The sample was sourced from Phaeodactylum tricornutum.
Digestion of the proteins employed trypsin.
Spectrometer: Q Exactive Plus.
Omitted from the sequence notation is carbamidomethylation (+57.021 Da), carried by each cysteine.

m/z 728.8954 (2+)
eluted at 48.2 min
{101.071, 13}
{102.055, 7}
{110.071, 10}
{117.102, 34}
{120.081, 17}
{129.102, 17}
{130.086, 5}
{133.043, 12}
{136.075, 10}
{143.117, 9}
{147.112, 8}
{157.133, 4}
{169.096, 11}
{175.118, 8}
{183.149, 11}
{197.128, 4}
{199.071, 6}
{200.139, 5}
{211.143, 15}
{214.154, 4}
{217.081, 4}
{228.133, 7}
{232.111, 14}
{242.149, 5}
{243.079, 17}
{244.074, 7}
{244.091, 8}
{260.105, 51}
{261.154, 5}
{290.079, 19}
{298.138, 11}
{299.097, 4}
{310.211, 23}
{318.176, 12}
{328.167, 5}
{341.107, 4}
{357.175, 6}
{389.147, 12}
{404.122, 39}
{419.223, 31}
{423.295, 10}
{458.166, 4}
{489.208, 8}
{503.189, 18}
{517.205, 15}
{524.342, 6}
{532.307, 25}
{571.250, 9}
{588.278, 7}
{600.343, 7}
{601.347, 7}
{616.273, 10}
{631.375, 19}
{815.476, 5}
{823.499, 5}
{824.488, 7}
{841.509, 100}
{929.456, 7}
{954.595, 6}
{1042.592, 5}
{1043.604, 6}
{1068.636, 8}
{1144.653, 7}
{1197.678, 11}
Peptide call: VCENIPIVLTGNK
Certainty: 99%
Theoretical neutral mass: 1455.7756 Da
Cleavages seen: 10 of 12
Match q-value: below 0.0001
Taxon: Phaeodactylum tricornutum
Residues whose order the peaks leave open: V1-C2, P6-I7
Assigned peaks:
{101.071, 13} "unknown"
{102.055, 7} "imm(E)"
{110.071, 10} "unknown"
{117.102, 34} "unknown"
{120.081, 17} "unknown"
{129.102, 17} "y1-18"
{130.086, 5} "y1-17"
{133.043, 12} "imm(C(cam))"
{136.075, 10} "unknown"
{143.117, 9} "unknown"
{147.112, 8} "y1"
{157.133, 4} "unknown"
{169.096, 11} "unknown"
{175.118, 8} "unknown"
{183.149, 11} "int IP-28"
{197.128, 4} "unknown"
{199.071, 6} "unknown"
{200.139, 5} "int NI-28"
{211.143, 15} "int IP"
{214.154, 4} "unknown"
{217.081, 4} "unknown"
{228.133, 7} "int NI"
{232.111, 14} "a2"
{242.149, 5} "unknown"
{243.079, 17} "unknown"
{244.074, 7} "unknown"
{244.091, 8} "int EN"
{260.105, 51} "b2"
{261.154, 5} "y2"
{290.079, 19} "int CE"
{298.138, 11} "unknown"
{299.097, 4} "unknown"
{310.211, 23} "int PIV"
{318.176, 12} "y3"
{328.167, 5} "unknown"
{341.107, 4} "unknown"
{357.175, 6} "int ENI"
{389.147, 12} "b3"
{404.122, 39} "int CEN"
{419.223, 31} "y4"
{423.295, 10} "int IPIV"
{458.166, 4} "unknown"
{489.208, 8} "unknown"
{503.189, 18} "b4"
{517.205, 15} "int CENI"
{524.342, 6} "int PIVLT"
{532.307, 25} "y5"
{571.250, 9} "unknown"
{588.278, 7} "a5"
{600.343, 7} "unknown"
{601.347, 7} "unknown"
{616.273, 10} "b5"
{631.375, 19} "y6"
{815.476, 5} "unknown"
{823.499, 5} "y8-18"
{824.488, 7} "y8-17"
{841.509, 100} "y8"
{929.456, 7} "unknown"
{954.595, 6} "y9"
{1042.592, 5} "unknown"
{1043.604, 6} "unknown"
{1068.636, 8} "y10"
{1144.653, 7} "unknown"
{1197.678, 11} "y11"